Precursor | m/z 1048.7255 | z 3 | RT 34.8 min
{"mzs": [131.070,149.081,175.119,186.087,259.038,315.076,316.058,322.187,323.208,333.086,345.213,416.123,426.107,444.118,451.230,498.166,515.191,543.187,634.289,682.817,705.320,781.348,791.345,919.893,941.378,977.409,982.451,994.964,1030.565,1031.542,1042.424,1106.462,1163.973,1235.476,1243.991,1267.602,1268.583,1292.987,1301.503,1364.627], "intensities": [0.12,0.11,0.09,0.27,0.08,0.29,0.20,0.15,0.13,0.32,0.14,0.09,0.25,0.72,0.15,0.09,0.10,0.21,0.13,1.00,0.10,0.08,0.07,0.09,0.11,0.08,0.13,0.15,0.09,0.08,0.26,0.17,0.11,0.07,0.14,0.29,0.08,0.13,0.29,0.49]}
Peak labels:
y(1)+ +R	175.119
y(2)+ +F	322.187
y(3)+ +E	451.230
y(6)+ +SQD	781.348
y(7)+ +C(+57.02)	941.378
y(8)+ +T	1042.424
y(10)++ +PK	634.289
y(11)+ +P	1364.627
y(11)++	682.817
y(13)++ +GC(+57.02)	791.345
y(15)++ +EQ	919.893
y(16)++ +D	977.409
y(19)++ +NGS	1106.462
y(20)++ +D	1163.973
y(21)++ +C(+57.02)	1243.991
y(22)++ +D	1301.503
b(2)+ +C(+39.99)D	259.038
b(3)+ +G	316.058
b(4)+ +Q	444.118
b(5)+ +V	543.187
y(21)-NH3++	1235.476
y(22)-NH3++	1292.987
b(4)-H2O+	426.107
a(4)+	416.123
a(5)+	515.191
int(GQ)	186.087
int(PPK)	323.208
Leading candidate: C(+39.99)DGQVDC(+57.02)DNGSDEQGC(+57.02)PPKTC(+57.02)SQDEFR
Probability: 0.75
Measured neutral mass: 3143.155 Da

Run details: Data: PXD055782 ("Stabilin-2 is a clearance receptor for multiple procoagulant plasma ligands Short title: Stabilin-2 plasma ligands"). The biological source of the sample is Homo sapiens. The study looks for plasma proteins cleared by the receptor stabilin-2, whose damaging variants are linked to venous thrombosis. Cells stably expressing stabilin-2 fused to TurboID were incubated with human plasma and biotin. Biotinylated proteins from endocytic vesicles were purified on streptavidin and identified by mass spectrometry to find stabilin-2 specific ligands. Digestion was done with trypsin. MS instrument: Q Exactive | fragmentation: HCD.